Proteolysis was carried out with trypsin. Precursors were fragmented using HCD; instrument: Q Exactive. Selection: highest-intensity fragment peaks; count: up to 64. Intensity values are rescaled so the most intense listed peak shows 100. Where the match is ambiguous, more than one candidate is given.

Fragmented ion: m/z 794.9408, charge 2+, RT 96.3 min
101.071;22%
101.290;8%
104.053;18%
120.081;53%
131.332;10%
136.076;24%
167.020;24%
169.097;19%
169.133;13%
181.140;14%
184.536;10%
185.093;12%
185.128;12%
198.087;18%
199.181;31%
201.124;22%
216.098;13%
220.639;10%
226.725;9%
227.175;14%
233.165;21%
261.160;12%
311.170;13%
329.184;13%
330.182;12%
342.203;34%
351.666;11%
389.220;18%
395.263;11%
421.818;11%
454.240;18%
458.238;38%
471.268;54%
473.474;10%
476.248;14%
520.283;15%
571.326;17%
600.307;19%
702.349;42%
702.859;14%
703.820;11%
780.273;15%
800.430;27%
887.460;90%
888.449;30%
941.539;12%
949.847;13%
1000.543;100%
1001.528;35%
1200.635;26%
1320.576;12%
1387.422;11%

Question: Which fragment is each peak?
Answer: 471.268 y4 | 600.307 y5 +E | 800.430 y7 +TV | 887.460 y8 +S | 1000.543 y9 +I | 261.160 b2 +FI | 389.220 b3 +Q | 476.248 b4 +S | 454.240 y4-NH3 | 458.238 b4-H2O | 571.326 b5-H2O | 233.165 a2 | 169.097 int(PA) | 198.087 int(QS-H2O) | 199.181 int(II-CO) | 201.124 int(SI) | 216.098 int(QS) | 227.175 int(II) | 311.170 int(IQS-H2O) | 329.184 int(IQS) | 101.071 immonium Q | 120.081 immonium F

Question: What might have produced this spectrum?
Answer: FIQSIISTVEPAQR
Confidence: 99%

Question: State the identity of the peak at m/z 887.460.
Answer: m/z 887.460, ion y8, the last 8 residues (STVEPAQR), charge 1+.

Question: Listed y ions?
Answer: y4, y5, y7, y8 and y9.

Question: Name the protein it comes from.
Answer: Phosphoglucomutase-1 (PGM1, P36871), residues 39 to 52.

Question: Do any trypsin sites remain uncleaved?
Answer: Missed cleavages: none.